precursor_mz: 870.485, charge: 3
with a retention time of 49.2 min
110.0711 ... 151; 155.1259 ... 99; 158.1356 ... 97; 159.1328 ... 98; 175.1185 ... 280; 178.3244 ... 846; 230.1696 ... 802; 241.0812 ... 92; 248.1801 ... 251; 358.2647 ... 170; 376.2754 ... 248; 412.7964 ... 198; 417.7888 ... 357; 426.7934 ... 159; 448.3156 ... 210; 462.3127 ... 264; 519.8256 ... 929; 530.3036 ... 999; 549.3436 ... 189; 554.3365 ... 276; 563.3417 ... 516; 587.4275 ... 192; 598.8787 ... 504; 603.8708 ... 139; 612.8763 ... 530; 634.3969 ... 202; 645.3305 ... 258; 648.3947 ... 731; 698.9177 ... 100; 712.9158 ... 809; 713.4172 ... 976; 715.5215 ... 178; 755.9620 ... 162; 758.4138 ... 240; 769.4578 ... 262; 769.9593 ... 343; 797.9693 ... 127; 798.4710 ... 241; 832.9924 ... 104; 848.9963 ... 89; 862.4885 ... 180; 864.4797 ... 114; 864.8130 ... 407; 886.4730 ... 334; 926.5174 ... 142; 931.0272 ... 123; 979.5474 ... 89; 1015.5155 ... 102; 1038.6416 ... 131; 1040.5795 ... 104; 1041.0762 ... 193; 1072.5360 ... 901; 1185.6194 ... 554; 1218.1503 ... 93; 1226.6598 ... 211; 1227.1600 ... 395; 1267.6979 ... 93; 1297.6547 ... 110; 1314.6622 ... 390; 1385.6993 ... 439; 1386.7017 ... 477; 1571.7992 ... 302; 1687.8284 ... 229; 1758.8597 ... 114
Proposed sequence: [TMT6plex]-KK[TMT6plex]HADSVAELGEQIDNLQR (prob. 0.95)
Explained intensity: 74%
Bonds covered: 16 of 18
Measured neutral mass: 2608.433 Da
Identified fragments: immonium H = 110.0711, y1 = 175.1185, intact tag = 230.1696, b1 = 358.2647, b3-H2O 2+ = 417.7888, b3 2+ = 426.7934, b4 2+ = 462.3127, b5 2+ = 519.8256, y4 = 530.3036, b6-H2O 2+ = 554.3365, b6 2+ = 563.3417, b7-H2O 2+ = 603.8708, b7 2+ = 612.8763, y5 = 645.3305, b8 2+ = 648.3947, b9 2+ = 712.9158, b9 2+ isotope = 713.4172, b2 = 715.5215, y6 = 758.4138, b10 2+ = 769.4578, b10 2+ isotope = 769.9593, b11 2+ = 797.9693, b11 2+ isotope = 798.4710, b12 2+ = 862.4885, parent-H2O 3+ = 864.4797, parent-NH3 3+ = 864.8130, y7 = 886.4730, b13 2+ = 926.5174, y8 = 1015.5155, b5 = 1038.6416, b15 2+ = 1040.5795, b15 2+ isotope = 1041.0762, y9 = 1072.5360, y10 = 1185.6194, y11 = 1314.6622, y12 = 1385.6993, y12 isotope = 1386.7017, y14 = 1571.7992

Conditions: The sample material stems from Mus musculus. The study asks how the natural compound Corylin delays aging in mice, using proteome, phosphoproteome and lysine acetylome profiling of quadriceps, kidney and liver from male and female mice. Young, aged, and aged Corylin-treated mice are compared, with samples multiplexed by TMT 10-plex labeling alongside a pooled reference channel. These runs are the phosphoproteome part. Enzymatic digestion was performed using trypsin. Instrument of acquisition: Orbitrap Fusion Lumos.